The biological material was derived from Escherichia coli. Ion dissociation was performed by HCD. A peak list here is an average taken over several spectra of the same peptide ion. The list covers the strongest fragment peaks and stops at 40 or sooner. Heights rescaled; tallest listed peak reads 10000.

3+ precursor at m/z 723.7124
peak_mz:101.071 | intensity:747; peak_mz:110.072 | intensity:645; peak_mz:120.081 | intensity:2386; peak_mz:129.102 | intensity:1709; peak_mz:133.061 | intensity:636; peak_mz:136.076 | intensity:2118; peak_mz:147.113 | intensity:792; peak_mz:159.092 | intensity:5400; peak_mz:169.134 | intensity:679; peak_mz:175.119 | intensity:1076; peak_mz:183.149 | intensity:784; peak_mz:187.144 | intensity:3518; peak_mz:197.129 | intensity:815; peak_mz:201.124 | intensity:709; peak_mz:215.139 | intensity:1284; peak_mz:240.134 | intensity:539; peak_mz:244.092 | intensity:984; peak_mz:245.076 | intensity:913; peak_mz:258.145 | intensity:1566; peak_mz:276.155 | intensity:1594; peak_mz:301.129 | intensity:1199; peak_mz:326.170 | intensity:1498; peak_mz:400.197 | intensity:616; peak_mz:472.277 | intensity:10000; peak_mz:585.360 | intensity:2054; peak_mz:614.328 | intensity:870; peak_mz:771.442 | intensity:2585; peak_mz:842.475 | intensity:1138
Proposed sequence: TLWNVLDELDQAWLPVEK
Estimated probability: 90%
Competing matches: -
Mods: none; Calculated monoisotopic mass: 2168.1154 Da; Explained intensity: 80%; Protein's organism: Escherichia coli; Order not fixed by the main ion series: T1-L2, W3-V5, L6-Q11, P15-V16
Peak labels:
- 147.113: y1
- 276.155: y2
- 472.277: y4
- 585.360: y5
- 771.442: y6
- 842.475: y7
- 215.139: b2
- 614.328: b5
- 129.102: y1-H2O
- 258.145: y2-H2O
- 197.129: b2-H2O
- 187.144: a2
- 244.092: int DQ
- 245.076: int DE
- 301.129: int WN
- 326.170: int PVE
- 400.197: int WNV
- 101.071: imm. Q
- 159.092: imm. W